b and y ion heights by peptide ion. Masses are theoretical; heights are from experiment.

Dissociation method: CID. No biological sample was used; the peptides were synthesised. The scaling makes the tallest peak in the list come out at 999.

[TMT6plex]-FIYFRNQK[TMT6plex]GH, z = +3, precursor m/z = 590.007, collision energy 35
349.711 20 y4^2+
377.239 60 b1
406.732 10 y5^2+
478.781 70 b5^2+
484.783 10 y6^2+
490.323 70 b2
535.803 30 b6^2+
558.317 40 y7^2+
570.356 70 y3
599.832 20 b7^2+
639.849 80 y8^2+
653.386 70 b3
696.391 160 y9^2+
698.415 20 y4
778.461 20 b8^2+
800.454 50 b4
806.972 999 b9^2+
812.458 50 y5

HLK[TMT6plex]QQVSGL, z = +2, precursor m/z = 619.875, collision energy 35
251.150 150 b2
276.155 20 y3
368.737 50 b4^2+
375.224 20 y4
432.766 350 b5^2+
482.301 999 b6^2+
494.803 30 y7^2+
503.282 80 y5
525.817 460 b7^2+
551.345 120 y8^2+
554.327 440 b8^2+
608.408 160 b3
631.341 30 y6
736.467 70 b4
864.525 40 b5
963.594 20 b6
988.599 330 y7
1101.683 50 y8

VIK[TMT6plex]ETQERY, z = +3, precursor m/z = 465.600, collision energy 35
182.081 24 y1
213.160 285 b2
285.712 309 b3^2+
338.182 95 y2
348.669 71 y5^2+
350.234 238 b4^2+
400.758 166 b5^2+
570.418 143 b3
591.819 999 y7^2+
595.283 595 y4
607.359 119 b8^2+
648.361 48 y8^2+
696.331 285 y5
699.460 48 b4
825.374 119 y6

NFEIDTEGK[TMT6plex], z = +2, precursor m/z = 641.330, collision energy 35
262.119 250 b2
332.197 20 y4^2+
376.276 200 y1
391.161 390 b3
433.297 999 y2
446.253 10 y6^2+
504.245 310 b4
510.774 80 y7^2+
562.340 360 y3
584.308 60 y8^2+
619.272 230 b5
663.387 260 y4
720.320 170 b6
778.414 729 y5
849.362 410 b7
891.498 380 y6
906.384 80 b8
1020.541 180 y7

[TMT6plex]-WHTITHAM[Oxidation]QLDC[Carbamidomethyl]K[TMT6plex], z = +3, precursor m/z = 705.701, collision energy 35
327.682 114 b3^2+
376.276 228 y1
416.250 143 b1
434.748 29 b5^2+
446.742 29 y5^2+
503.277 400 b6^2+
520.259 143 y6^2+
536.306 885 y2
538.796 828 b7^2+
553.308 143 b2
555.778 86 y7^2+
612.313 657 b8^2+
624.307 228 y8^2+
651.333 999 y3
654.356 257 b3
674.831 542 y9^2+
676.343 828 b9^2+
731.373 57 y10^2+
732.885 400 b10^2+
764.417 571 y4
767.440 371 b4
781.897 143 y11^2+
790.398 685 b11^2+
850.427 400 y12^2+
868.488 342 b5
870.413 114 b12^2+
892.476 400 y5
1005.547 171 b6
1039.511 257 y6
1076.584 86 b7
1110.548 143 y7
1247.607 29 y8

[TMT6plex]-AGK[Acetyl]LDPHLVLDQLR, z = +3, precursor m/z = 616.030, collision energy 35
378.726 10 b5^2+
416.262 60 y3
495.782 90 b7^2+
497.296 50 y8^2+
528.334 10 b3
531.289 30 y4
545.822 999 y9^2+
552.324 70 b8^2+
601.858 50 b9^2+
644.373 60 y5
658.400 20 b10^2+
715.914 50 b11^2+
743.441 130 y6
744.930 60 y12^2+
756.445 989 b5
779.943 10 b12^2+
856.525 150 y7

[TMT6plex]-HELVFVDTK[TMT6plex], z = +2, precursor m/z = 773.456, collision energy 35
367.229 170 b1
376.276 90 y1
477.323 999 y2
496.272 290 b2
592.350 250 y3
609.356 400 b3
691.419 180 y4
708.424 529 b4
838.487 529 y5
855.493 210 b5
937.556 290 y6
954.561 190 b6
1050.640 310 y7
1069.588 819 b7
1170.636 20 b8
1179.682 210 y8

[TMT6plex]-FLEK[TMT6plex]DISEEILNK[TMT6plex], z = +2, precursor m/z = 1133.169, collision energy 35
376.276 238 y1
377.239 119 b1
487.790 95 y6^2+
490.319 214 y2
587.848 24 y8^2+
603.403 309 y3
619.365 119 b3
646.387 24 b7^2+
710.908 95 b8^2+
716.487 166 y4
775.429 309 b9^2+
823.990 452 y10^2+
831.971 143 b10^2+
845.529 309 y5
888.513 71 y11^2+
945.535 309 b12^2+
974.572 309 y6
976.623 404 b4
1061.604 309 y7
1091.650 999 b5
1174.688 595 y8
1204.734 143 b6
1289.715 214 y9
1291.766 95 b7
1420.809 190 b8
1549.851 166 b9
1646.973 95 y10
1662.935 238 b10
1776.016 333 y11
1889.100 95 y12
1890.062 333 b12

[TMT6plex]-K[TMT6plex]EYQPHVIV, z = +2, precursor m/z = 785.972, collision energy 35
504.300 60 b4^2+
552.826 20 b5^2+
564.350 50 y5
621.356 819 b6^2+
670.890 999 b7^2+
716.471 30 b2
727.432 440 b8^2+
879.534 20 b3
1007.593 180 b4

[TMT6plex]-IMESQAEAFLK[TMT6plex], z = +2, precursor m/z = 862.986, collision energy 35
343.254 170 b1
376.276 999 y1
474.295 151 b2
489.360 189 y2
603.337 283 b3
636.428 189 y3
690.369 113 b4
691.863 38 y10^2+
707.465 339 y4
818.428 207 b5
836.508 151 y5
889.465 189 b6
907.545 207 y6
1018.508 320 b7
1035.604 75 y7
1089.545 226 b8
1122.636 302 y8
1236.613 189 b9
1251.678 320 y9
1349.697 659 b10
1382.719 245 y10